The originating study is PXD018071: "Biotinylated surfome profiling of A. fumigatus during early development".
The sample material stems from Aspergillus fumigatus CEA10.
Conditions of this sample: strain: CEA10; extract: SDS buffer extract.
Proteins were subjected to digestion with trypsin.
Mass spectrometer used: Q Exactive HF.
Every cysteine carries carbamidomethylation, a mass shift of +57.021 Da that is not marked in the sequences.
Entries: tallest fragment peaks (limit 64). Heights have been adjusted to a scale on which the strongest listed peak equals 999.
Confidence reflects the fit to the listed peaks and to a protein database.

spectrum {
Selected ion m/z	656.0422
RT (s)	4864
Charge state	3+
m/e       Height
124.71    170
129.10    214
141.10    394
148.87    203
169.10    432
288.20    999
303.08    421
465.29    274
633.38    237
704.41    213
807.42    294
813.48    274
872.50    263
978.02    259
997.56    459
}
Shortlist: {"APKPAPAPAAPPSPSLIDLR": "90%"}
Formula: C90H148N24O25
Theoretical neutral mass: 1965.1047 Da
Precursor error: +0.0 ppm
Matched intensity: 60%
Backbone bonds with an ion: 6 of 19
Protein: tRNA-binding domain-containing protein (KXV57_007926, A0A9P8ST30)
Protein's organism: Aspergillus fumigatus
Order not shown by the fragments: A1-P2, K3-A7, P8-A10, P12-S13, P14-D18, L19-R20
Peak labels: 288.20 y2+, 813.48 y7+, 997.56 y9+, 169.10 b2+, 633.38 b7+, 872.50 b10+, 141.10 a2+